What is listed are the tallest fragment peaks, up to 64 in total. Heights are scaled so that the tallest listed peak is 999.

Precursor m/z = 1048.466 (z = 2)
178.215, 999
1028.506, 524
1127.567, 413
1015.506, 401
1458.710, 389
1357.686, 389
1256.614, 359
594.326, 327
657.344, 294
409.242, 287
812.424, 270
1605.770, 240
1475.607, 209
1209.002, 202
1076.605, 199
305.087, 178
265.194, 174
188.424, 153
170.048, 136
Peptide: DASGC(+57.02)FTTEVTDFAGQYVK
Probability: 99%
Elemental formula: C91H134N22O33S
Theoretical neutral mass: 2094.9204 Da
Explained intensity: 52%
Bond coverage: 9 of 18
Source protein: Isoleucine--tRNA ligase, cytoplasmic (IARS1, P41252)
Residues: 353-371
Species: Homo sapiens
Neutral mass: 2094.917 Da
Specificity: one end was not made by the enzyme
Residues the ladder does not order: D1-C5, T11-D12, F13-A14, G15-Q16, Y17-K19
Assigned peaks: 1028.506 [y9+]; 1127.567 [y10+]; 1458.710 [y13+]; 1357.686 [y12+]; 1256.614 [y11+]; 594.326 [y5+]; 409.242 [y3+]; 812.424 [y7+]; 1605.770 [y14+]

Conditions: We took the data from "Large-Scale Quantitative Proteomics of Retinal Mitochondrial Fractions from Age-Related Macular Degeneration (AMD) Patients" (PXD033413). Source organism: Homo sapiens. Experimental condition: material: retinal pigment epithelium, organelle-enriched fraction; clinical group: early AMD (Minnesota Grading System stage 2). Enzyme: trypsin. The spectra were recorded on Orbitrap Fusion Lumos.